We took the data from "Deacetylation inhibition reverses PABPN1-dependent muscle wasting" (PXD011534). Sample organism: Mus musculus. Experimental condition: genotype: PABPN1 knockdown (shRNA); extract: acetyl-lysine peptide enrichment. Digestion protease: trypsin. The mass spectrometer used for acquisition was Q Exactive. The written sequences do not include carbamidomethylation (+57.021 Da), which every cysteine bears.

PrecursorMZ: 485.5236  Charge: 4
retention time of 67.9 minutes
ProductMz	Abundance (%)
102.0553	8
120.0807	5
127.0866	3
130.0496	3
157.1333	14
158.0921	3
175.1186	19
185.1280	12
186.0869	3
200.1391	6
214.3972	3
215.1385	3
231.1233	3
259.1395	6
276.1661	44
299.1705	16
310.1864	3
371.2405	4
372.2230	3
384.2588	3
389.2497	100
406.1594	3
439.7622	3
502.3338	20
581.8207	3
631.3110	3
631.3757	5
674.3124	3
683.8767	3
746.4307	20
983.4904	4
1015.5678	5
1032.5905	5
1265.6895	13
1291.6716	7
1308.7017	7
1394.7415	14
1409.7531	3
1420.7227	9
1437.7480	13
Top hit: LANLSKHPK[Carbamyl]FEEILTR 0.65; LANLSK[Carbamyl]HPKFEEILTR 0.20
Precursor neutral mass: 1938.065 Da
Fragment matches (top candidate):
y1 +R	175.1186
y2 +T	276.1661
y3 +L	389.2497
y4 +I	502.3338
y5 +E	631.3757
b2 +LA	185.1280
b3 +N	299.1705
b9	1032.5905
b11 +FE	1308.7017
b12 +E	1437.7480
y1-17	158.0921
y2-17	259.1395
y3-18	371.2405
y3-17	372.2230
b7-18	746.4307
b9-17	1015.5678
b10-17^2	581.8207
b11-17	1291.6716
b12-17	1420.7227
a2	157.1333
a12	1409.7531
AN internal	186.0869
LT internal	215.1385
FEE internal	406.1594
PK[Carbamyl]FEE internal	674.3124
imm. E	102.0553
imm. F	120.0807